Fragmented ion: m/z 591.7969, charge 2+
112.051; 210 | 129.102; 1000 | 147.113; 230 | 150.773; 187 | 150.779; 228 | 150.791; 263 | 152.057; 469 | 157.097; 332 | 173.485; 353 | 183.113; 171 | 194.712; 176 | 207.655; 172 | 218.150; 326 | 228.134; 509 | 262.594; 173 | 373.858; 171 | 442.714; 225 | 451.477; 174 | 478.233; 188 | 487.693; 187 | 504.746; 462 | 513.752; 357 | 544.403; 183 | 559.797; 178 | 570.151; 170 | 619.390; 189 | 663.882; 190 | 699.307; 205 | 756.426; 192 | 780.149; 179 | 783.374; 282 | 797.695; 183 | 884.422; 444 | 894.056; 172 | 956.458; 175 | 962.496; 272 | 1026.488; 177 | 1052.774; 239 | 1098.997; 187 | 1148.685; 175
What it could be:
1. GVAATM(+15.99)M(+15.99)SALAK (0.99)
Mods: oxidation on M6 and oxidation on M7 | Molecular formula: C48H87N13O17S2 | Calculated mass: 1181.5784 Da | Error: +0.7 ppm | Explained intensity: 48% | Bond coverage: 6 of 11 | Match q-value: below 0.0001 | From protein: ACT domain-containing protein (CHLRE_18g749447v5, A0A2K3CNJ5) | Residues: 511-522 | Protein's organism: Chlamydomonas reinhardtii | Observed mass: 1181.579 Da
Assignments: 129.102 = a2, 147.113 = y1, 157.097 = b2, 218.150 = y2, 228.134 = b3, 442.714 = y8++, 478.233 = y9++, 504.746 = y10-H2O++, 513.752 = y10++, 559.797 = precursor-CH4SO++, 783.374 = y7, 884.422 = y8, 962.496 = y10-CH4SO, 1026.488 = y10

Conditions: The material is from Chlamydomonas reinhardtii. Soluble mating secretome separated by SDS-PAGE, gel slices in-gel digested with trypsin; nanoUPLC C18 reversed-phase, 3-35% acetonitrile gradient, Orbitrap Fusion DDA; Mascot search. Conditions of this sample: material: soluble secretome of mating gametes; extract: SDS-PAGE gel slice, tryptic digest. Protein cleavage by trypsin. Instrument for these spectra: Orbitrap Fusion.